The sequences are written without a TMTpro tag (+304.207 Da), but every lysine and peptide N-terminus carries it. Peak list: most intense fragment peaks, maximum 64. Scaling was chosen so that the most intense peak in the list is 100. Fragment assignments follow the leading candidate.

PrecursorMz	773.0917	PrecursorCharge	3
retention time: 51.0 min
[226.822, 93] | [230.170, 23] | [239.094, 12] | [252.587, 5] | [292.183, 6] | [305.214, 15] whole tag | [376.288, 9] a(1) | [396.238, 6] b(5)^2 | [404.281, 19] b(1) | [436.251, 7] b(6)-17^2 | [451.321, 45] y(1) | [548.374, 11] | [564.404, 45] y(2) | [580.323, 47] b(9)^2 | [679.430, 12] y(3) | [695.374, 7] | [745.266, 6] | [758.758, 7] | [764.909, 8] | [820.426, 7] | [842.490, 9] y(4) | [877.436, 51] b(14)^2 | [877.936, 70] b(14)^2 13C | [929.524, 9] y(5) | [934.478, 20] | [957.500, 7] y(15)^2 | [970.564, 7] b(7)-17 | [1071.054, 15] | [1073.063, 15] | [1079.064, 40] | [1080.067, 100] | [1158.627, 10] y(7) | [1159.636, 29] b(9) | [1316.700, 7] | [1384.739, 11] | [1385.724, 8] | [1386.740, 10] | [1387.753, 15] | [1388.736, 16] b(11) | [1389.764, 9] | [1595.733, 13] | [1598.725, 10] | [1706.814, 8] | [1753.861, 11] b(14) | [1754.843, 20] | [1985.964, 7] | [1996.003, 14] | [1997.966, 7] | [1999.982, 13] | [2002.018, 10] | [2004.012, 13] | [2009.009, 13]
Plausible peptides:
* VSGSRPVGDTQSYDIK	99%
Mods: only the fixed ones
Theoretical neutral mass: 2316.2571 Da
Precursor error: -1.6 ppm
Explained intensity: 43%
Bond coverage: 8 of 15
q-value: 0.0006
Neutral mass: 2316.253 Da
Order not shown by the fragments: S2-R5, P6-D9, T10-Q11

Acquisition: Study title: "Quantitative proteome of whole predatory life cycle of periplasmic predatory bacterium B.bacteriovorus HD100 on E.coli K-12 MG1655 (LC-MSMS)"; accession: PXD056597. The sample derives from Bdellovibrio bacteriovorus HD100. Recorded for this sample: strain: HD100 and K-12 MG1655; material: cell pellet; genotype: wild type; medium: Ca/HEPES buffer. The peptides result from digestion with trypsin. What were the spectra measured on? Orbitrap Fusion Lumos.